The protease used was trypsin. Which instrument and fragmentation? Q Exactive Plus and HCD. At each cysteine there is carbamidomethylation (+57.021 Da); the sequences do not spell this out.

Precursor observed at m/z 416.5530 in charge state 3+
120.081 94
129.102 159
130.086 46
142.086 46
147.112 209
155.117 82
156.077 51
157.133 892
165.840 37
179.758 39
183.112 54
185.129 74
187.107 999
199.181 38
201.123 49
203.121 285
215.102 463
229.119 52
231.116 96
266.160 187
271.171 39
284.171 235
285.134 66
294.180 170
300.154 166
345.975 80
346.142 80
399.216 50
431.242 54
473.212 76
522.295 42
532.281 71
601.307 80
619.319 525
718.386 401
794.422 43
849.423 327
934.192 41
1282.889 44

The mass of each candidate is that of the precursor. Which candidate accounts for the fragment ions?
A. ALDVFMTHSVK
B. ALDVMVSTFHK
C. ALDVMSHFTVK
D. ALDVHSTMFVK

Final answer: B, ALDVMVSTFHK. The b and y ions that match come to 4 for A, 9 for B, 5 for C and 4 for D.

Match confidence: 0.99
Peaks accounted for: 147.112 = y1+; 284.171 = y2+; 431.242 = y3+; 532.281 = y4+; 619.319 = y5+; 718.386 = y6+; 849.423 = y7+; 185.129 = b2+; 300.154 = b3+; 129.102 = y1-H2O+; 130.086 = y1-NH3+; 266.160 = y2-H2O+; 601.307 = y5-H2O+; 157.133 = a2+; 187.107 = internal-VS; 201.123 = internal-LD-CO; 203.121 = internal-VM-CO; 215.102 = internal-DV; 229.119 = internal-LD; 231.116 = internal-VM; 285.134 = internal-FH; 346.142 = internal-DVM; 473.212 = internal-STFH; 120.081 = imm. F